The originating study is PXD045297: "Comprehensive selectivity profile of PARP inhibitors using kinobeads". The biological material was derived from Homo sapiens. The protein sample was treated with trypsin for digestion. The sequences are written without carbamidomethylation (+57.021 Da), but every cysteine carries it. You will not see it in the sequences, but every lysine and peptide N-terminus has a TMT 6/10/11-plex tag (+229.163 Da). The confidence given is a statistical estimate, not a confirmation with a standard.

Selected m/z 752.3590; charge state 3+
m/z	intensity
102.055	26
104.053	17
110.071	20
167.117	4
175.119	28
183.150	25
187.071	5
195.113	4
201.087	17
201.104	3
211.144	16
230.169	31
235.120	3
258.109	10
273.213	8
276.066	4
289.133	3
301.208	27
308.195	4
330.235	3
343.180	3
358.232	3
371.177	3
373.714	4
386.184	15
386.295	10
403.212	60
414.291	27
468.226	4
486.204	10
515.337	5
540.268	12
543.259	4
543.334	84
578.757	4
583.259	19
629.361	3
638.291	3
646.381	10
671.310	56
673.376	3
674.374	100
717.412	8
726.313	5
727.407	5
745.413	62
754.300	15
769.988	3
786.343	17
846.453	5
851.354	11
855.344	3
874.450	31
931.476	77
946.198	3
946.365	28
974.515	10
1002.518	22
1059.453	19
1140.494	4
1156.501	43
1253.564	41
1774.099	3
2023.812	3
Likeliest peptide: AIEMAEGAPPLCDMHPMR (prob. 99%)
Modifications: only the fixed ones; Elemental formula: C92[13C]4H156N25[15N]O28S4; Calculated mass: 2254.0570 Da; Matched intensity: 94%; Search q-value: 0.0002; Observed mass: 2254.055 Da; Residues whose order the peaks leave open: P16-M17
Labelled peaks:
674.37: b4
543.33: b3
931.48: b7
745.41: b5
403.21: y3
671.31: y5
1156.50: y9
1253.56: y10
874.45: b6
230.17: whole tag
946.37: y7
175.12: y1
301.21: b1
414.29: b2
102.06: Imm-E
183.15: internal PL-CO
1002.52: b8
110.07: Imm-H
1059.45: y8
583.26: internal PPLCD
104.05: Imm-M
201.09: internal AE
786.34: y6
211.14: internal PL
386.18: y3-NH3
754.30: internal PLCDMH
540.27: y4
486.20: internal PLCD
258.11: internal AEG
974.52: a8
646.38: a4
386.30: a2
273.21: a1
717.41: a5
515.34: a3
727.41: b5-H2O
187.07: internal EG
195.11: internal PP
308.20: internal PPL
276.07: internal CD
167.12: internal PP-CO
578.76: y9^2
468.23: internal PPLC
371.18: internal PLC
289.13: y2-NH3
235.12: internal HP